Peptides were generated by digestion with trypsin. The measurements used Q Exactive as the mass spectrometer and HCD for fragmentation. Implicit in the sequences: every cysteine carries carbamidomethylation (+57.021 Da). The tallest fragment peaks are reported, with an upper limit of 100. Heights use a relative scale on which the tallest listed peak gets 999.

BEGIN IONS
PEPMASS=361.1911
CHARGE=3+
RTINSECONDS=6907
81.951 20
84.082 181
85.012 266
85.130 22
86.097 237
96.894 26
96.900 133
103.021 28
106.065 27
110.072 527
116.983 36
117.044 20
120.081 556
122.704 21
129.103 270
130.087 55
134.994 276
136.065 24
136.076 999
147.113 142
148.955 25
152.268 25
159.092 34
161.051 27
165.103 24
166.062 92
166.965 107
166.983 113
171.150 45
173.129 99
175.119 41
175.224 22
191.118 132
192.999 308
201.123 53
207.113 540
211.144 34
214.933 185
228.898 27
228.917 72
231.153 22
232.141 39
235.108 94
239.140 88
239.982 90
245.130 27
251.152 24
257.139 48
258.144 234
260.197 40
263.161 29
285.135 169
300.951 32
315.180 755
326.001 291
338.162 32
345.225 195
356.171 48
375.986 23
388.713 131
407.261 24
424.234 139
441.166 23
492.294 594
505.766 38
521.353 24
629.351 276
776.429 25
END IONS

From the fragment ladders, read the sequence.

From precursor m/z 361.1911 and charge 3+, the neutral mass comes to 1080.551 Da.

For the y series, read from the C-terminus and start from water plus a proton (19.018):
y1 175.119: +156.101 = R
y2 232.141: +57.022 = G
y3 345.225: +113.084 = L/I
y4 492.294: +147.069 = F
y5 629.351: +137.057 = H
y6 776.429: +147.078 = F
Gap from the last y ion to MH+: 305.13 = an unread stretch

Sequence with mass gaps: [gap 305.13]FHFLGR. I and L are not distinguished.

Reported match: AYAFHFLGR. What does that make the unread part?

305.13 = AYA (calculated 305.138)
Its calculated mass is 1080.550 Da, and the precursor gives 1080.551.

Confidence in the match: very strong
Annotated peaks: {"175.12": "y_1 +R", "232.14": "y_2 +G", "345.23": "y_3 +L", "492.29": "y_4 +F", "629.35": "y_5 +H", "315.18": "y_5²⁺", "776.43": "y_6 +F", "388.71": "y_6²⁺", "424.23": "y_7²⁺ +A", "505.77": "y_8²⁺ +Y", "235.11": "b_2 +AY", "207.11": "a_2", "257.14": "FH-CO internal", "285.14": "FH internal", "356.17": "AFH internal", "86.10": "immonium L/I", "110.07": "immonium H", "120.08": "immonium F", "136.08": "immonium Y"}